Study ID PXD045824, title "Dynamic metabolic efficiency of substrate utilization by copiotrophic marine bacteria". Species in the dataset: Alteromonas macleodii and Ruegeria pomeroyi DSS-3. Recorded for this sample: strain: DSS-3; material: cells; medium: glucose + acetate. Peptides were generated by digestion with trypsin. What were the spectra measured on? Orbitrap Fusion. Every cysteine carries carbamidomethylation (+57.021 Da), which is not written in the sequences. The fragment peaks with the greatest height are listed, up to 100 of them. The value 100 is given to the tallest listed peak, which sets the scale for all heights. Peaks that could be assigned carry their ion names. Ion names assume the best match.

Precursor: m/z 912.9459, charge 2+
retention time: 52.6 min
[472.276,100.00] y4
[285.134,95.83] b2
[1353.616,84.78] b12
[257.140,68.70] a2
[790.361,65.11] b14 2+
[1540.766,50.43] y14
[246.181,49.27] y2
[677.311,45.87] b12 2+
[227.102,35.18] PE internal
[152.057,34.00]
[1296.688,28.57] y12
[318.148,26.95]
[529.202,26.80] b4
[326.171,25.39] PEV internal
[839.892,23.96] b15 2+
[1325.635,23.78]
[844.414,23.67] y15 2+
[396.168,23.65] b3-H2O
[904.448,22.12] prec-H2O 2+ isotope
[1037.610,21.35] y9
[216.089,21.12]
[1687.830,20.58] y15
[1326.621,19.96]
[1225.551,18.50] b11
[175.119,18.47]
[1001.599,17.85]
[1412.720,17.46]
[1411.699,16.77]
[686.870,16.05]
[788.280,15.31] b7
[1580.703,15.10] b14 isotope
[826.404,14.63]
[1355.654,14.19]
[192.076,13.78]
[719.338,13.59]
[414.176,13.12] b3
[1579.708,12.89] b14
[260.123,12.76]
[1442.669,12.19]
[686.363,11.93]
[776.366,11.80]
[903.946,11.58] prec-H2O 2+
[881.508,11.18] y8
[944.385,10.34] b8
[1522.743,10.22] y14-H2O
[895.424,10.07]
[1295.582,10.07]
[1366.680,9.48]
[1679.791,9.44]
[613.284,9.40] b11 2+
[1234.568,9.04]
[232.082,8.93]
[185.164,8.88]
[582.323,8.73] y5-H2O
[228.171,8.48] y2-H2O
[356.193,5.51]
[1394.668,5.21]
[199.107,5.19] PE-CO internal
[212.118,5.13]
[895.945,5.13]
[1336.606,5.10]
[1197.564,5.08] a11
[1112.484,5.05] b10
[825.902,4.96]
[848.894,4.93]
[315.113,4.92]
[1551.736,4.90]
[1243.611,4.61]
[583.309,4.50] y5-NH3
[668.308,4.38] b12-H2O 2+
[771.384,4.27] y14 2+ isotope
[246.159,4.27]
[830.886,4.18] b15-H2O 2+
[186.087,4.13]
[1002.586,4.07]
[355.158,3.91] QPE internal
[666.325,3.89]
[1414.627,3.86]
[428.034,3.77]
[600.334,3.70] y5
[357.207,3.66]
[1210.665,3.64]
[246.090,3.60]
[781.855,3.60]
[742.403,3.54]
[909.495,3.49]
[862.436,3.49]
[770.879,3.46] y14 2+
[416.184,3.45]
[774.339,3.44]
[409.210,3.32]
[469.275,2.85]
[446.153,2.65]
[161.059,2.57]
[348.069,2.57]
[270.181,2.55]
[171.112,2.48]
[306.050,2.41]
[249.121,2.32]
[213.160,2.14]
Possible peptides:
1. HFEDSGDRPALQPEVK [almost certain]
Chemical formula: C79H121N23O27 | Calculated monoisotopic mass: 1823.8802 Da | Precursor mass error: -1.6 ppm | Intensity explained: 66% | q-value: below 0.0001 | Taxon: Ruegeria pomeroyi | Observed mass: 1823.877 Da